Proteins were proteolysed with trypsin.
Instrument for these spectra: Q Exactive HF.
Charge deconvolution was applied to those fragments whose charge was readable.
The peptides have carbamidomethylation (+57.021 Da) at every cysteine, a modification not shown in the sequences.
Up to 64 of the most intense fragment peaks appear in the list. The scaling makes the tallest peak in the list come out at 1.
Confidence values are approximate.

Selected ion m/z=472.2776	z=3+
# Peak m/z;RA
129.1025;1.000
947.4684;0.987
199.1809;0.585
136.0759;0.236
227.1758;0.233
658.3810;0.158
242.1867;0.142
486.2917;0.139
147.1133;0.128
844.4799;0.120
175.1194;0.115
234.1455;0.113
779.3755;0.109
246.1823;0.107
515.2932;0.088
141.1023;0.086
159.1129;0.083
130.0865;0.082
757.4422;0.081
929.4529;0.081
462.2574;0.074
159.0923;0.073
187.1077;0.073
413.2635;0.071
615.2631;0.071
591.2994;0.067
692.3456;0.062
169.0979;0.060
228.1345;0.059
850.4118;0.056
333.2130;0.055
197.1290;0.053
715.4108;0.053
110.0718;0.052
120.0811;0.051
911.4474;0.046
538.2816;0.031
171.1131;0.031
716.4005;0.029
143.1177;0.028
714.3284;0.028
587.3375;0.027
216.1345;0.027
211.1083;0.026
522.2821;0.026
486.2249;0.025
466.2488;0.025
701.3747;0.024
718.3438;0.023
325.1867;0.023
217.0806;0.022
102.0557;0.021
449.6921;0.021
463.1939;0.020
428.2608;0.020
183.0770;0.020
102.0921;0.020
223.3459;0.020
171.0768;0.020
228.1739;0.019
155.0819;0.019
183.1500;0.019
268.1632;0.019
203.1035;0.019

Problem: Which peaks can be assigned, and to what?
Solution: 129.1025 (y1-H2O) | 947.4684 (y9) | 199.1809 (a2) | 227.1758 (b2) | 242.1867 (internal LK) | 147.1133 (y1) | 234.1455 (y2) | 779.3755 (y7) | 141.1023 (internal PA-CO) | 159.1129 (internal VS-CO) | 130.0865 (y1-NH3) | 929.4529 (y9-H2O) | 462.2574 (y4) | 187.1077 (internal VS) | 615.2631 (internal PASTEE) | 591.2994 (y5) | 692.3456 (y6) | 169.0979 (internal PA) | 850.4118 (y8) | 333.2130 (y3) | 538.2816 (y10++) | 216.1345 (y2-H2O) | 102.0557 (imm(E))

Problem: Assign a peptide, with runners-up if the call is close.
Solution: LLLKPASTEEVSK, confident, 99%